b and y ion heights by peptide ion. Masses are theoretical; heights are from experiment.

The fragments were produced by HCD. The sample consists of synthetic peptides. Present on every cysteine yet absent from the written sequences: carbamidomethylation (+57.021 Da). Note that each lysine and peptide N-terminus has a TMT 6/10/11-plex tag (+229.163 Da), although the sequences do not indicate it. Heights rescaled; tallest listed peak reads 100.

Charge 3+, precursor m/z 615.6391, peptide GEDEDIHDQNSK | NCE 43
- 287.192;3 b1
- 376.276;13 y1
- 416.234;6 b2
- 463.308;16 y2
- 479.251;10 y6++
- 513.240;5 b7++
- 531.261;21 b3
- 570.754;7 b8++
- 577.351;16 y3
- 660.304;9 b4
- 705.409;17 y4
- 775.331;100 b5
- 820.436;25 y5
- 888.415;19 b6
- 957.495;3 y6

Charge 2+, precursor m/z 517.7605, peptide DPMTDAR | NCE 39
- 175.119;20 y1
- 246.156;100 y2
- 345.197;45 b1
- 442.250;4 b2
- 462.231;1 y4
- 573.290;6 b3
- 674.338;4 b4
- 690.324;30 y6
- 789.365;38 b5
- 860.402;2 b6

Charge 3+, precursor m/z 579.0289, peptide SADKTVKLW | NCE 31
- 205.097;6 y1
- 317.202;9 b1
- 388.239;3 b2
- 430.766;9 b4++
- 481.290;12 b5++
- 503.266;58 b3
- 530.824;18 b6++
- 616.910;100 y6++
- 674.424;12 y7++
- 675.439;15 y3
- 709.942;15 y8++
- 774.508;6 y4
- 875.555;6 y5

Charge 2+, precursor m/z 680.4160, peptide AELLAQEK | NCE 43
- 301.207;34 b1
- 376.276;38 y1
- 430.250;100 b2
- 505.318;24 y2
- 543.334;72 b3
- 633.377;21 y3
- 656.418;50 b4
- 704.414;31 y4
- 727.455;28 b5
- 817.498;13 y5
- 855.514;12 b6
- 930.582;5 y6
- 984.556;6 b7
- 1059.625;5 y7